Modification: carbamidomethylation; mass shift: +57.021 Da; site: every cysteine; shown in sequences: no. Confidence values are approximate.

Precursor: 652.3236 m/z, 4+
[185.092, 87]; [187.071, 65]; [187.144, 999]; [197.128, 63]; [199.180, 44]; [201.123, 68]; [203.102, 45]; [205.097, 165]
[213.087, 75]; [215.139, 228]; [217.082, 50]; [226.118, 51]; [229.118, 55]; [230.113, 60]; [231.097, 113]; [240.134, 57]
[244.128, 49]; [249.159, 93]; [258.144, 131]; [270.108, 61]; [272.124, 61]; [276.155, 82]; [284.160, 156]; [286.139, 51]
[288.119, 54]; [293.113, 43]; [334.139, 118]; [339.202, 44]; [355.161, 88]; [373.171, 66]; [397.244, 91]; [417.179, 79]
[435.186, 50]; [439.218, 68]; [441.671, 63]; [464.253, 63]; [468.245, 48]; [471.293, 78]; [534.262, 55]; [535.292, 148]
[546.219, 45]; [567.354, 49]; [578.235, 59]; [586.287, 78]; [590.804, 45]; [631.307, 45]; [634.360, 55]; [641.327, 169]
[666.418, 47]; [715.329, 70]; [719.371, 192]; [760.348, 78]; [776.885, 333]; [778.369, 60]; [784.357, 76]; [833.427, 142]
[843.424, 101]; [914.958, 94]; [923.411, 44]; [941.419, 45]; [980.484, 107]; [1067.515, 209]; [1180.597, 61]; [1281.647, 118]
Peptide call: TIFGETEYLDGVTISHKEFYEK
Confidence in the match: 99%
Also possible: none in contention
Mods: none; Calculated mass: 2605.2588 Da; Intensity explained: 72%; Bonds covered: 14 of 21; Precursor neutral mass: 2605.265 Da
Explained peaks: 187.071 = GE internal | 187.144 = a2 | 197.128 = b2-H2O | 201.123 = VT internal | 203.102 = ET-CO internal | 205.097 = FG internal | 213.087 = ET-H2O internal | 215.139 = b2 | 229.118 = LD internal | 231.097 = ET internal | 258.144 = y2-H2O | 270.108 = GET-H2O internal | 272.124 = DGV internal | 276.155 = y2 | 286.139 = LDG internal | 288.119 = GET internal | 293.113 = EY internal | 334.139 = FGE internal | 373.171 = DGVT internal | 435.186 = FGET internal | 439.218 = y3 | 534.262 = y8++ | 586.287 = y4 | 590.804 = y9++ | 641.327 = y10++ | 715.329 = y5 | 719.371 = y12++ | 760.348 = b7-H2O | 776.885 = y13++ | 833.427 = y14++ | 843.424 = y6 | 914.958 = y15++ | 923.411 = b8-H2O | 941.419 = b8 | 980.484 = y7 | 1067.515 = y8 | 1180.597 = y9 | 1281.647 = y10
Apparently also in the isolation window: SPVILGVSEGAGKYM(ox)TGFGTVAAM(ox)VK, charge 4, m/z 651.34; its peaks: 185.092 = b2 | 284.160 = b3 | 397.244 = b4 | 464.253 = y4 | 535.292 = y5 | 634.360 = y6 | 666.418 = b7

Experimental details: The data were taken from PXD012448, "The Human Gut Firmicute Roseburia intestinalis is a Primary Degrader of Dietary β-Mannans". The sample was taken from Roseburia intestinalis L1-82. Conditions of this sample: strain: L1-82; genome: PRJNA30005; medium: YCFA with 0.5% glucose; time: mid-exponential phase. Digest: trypsin. Which instrument and fragmentation? Q Exactive and HCD.